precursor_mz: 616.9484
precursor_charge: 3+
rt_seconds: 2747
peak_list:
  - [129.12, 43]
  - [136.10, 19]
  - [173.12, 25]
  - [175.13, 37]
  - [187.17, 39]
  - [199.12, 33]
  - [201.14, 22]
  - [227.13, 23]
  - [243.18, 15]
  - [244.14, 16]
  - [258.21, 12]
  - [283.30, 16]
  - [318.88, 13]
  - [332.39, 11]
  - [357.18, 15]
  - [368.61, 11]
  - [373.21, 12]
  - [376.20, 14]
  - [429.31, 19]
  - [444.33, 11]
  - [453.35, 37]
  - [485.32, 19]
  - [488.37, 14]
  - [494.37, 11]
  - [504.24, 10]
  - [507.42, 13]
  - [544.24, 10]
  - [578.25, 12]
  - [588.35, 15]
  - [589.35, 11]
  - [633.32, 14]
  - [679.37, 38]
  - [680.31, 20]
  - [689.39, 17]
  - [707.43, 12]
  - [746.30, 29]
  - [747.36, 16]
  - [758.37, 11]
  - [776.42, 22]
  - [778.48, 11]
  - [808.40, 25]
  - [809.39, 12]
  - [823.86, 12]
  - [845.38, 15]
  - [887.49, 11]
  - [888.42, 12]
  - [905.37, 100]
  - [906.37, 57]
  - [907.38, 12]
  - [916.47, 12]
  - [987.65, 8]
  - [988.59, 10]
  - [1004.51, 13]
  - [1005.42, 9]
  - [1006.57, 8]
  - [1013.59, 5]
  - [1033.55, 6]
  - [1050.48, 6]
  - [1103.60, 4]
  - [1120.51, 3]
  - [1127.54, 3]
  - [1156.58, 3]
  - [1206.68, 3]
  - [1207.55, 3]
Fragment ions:
905.37,y8
906.37,y8 isotope
679.37,y6
453.35,y8 2+
175.13,y1
746.30,b7
808.40,y7
680.31,y6 isotope
244.14,y2-H2O
747.36,b7 isotope
845.38,b8
376.20,y3
633.32,b6
1004.51,y9
823.86,y15 2+
888.42,y8-NH3
809.39,y7 isotope
578.25,y5
444.33,y8-H2O 2+
504.24,b5
1005.42,y9 isotope
1013.59,a10
1103.60,y10
First choice: MAEGDELVVPETSDNSR
Assignment confidence: 99%
Next best: none
Modifications: none
Calculated monoisotopic mass: 1847.8207 Da
Error: +1.4 ppm
Explained intensity: 47%
Backbone bonds with an ion: 11 of 16
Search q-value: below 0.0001

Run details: The sample under study is from Homo sapiens. Recorded for this sample: strain: HEK; material: cell lysate; extract: GFP-Trap immunoprecipitation, on-bead trypsin/LysC digest; time: 2 days after transfection. Proteins were subjected to digestion with trypsin. Spectra were acquired by HCD fragmentation; the instrument was Orbitrap Fusion. Fragment tolerance: 0.5 m/z.